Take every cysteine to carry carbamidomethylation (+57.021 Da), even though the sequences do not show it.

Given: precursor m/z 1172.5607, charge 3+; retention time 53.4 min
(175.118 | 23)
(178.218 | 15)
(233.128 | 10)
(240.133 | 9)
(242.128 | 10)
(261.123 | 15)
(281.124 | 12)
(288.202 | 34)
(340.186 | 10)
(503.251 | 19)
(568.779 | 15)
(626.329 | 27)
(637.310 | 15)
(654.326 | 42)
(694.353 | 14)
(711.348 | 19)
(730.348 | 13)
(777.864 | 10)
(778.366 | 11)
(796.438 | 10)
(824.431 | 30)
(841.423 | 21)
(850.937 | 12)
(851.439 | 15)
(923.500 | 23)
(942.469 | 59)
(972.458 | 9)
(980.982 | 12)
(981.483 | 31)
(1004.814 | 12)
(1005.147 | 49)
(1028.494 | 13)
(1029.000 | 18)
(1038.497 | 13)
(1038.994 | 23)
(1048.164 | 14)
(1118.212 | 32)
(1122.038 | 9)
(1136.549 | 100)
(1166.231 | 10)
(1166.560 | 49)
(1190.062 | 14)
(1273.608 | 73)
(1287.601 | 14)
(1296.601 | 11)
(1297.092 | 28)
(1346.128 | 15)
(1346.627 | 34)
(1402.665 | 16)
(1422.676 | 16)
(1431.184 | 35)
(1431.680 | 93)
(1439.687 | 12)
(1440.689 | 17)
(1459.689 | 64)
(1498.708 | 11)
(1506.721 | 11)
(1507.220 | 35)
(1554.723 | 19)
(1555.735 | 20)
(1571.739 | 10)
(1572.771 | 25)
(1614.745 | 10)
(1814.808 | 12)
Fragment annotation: -
Proposed peptides: unidentified

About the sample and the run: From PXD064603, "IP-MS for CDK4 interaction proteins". The biological source of the sample is Homo sapiens. Flag immunoprecipitation-mass spectrometry was used to find proteins that interact with CDK4, seeking deubiquitinases that control CDK4 stability. HEK-293T cells were transfected with Flag-tagged CDK4 or an empty Flag vector and the anti-Flag pull-downs were compared. Recorded for this sample: strain: HEK-293T; material: cells; genotype: Flag empty vector; treatment: anti-Flag immunoprecipitation; time: 48 h after transfection; extract: Flag M2-agarose pull-down, SDS-PAGE. Protease used: trypsin. Fragment spectra were generated by HCD and measured on Orbitrap Fusion Lumos.